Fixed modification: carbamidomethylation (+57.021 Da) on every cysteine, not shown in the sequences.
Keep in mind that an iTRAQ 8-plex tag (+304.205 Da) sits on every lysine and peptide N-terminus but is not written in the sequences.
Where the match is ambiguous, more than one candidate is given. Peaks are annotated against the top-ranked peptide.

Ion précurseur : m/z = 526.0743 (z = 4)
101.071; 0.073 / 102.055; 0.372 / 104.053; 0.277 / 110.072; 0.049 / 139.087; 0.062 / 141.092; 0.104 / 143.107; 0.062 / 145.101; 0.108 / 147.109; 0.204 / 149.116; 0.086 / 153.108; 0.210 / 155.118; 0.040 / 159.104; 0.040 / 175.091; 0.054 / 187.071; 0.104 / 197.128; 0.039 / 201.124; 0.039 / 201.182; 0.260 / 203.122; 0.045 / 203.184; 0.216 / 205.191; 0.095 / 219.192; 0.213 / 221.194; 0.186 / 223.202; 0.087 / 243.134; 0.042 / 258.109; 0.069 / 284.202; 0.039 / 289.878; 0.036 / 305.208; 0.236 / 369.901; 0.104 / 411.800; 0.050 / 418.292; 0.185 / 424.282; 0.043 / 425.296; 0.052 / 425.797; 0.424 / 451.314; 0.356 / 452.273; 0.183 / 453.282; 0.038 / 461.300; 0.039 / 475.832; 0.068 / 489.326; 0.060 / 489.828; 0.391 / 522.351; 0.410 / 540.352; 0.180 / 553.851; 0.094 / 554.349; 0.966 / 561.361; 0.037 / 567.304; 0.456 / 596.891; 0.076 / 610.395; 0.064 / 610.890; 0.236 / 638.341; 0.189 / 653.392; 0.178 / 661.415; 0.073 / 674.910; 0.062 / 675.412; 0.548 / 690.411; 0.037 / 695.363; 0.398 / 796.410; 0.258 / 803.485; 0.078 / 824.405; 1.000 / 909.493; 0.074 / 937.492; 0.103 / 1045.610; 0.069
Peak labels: {"y_1": 451.314, "y_2": 522.351, "y_3": 653.392, "b_1": 418.292, "b_2 2+": 425.797, "b_3 2+": 489.828, "b_4 2+": 554.349, "b_5 2+": 610.890, "b_6 2+": 675.412, "KQEI internal": 803.485, "Q immonium": 101.071, "E immonium": 102.055, "M immonium": 104.053, "tag ion": 305.208}
Proposed peptide: LKQEIEVMAK
Est. probability: 99%
Mods: only the fixed ones; Chemical formula: C73[13C]21H165N22[15N]3O25S; Calculated monoisotopic mass: 2100.2745 Da; Error: -3.0 ppm; Measured neutral mass: 2100.268 Da

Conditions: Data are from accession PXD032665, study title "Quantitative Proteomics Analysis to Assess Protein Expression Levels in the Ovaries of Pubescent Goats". The sample material stems from Capra hircus. The digesting enzyme was trypsin. The instrument in this experiment was Q Exactive HF.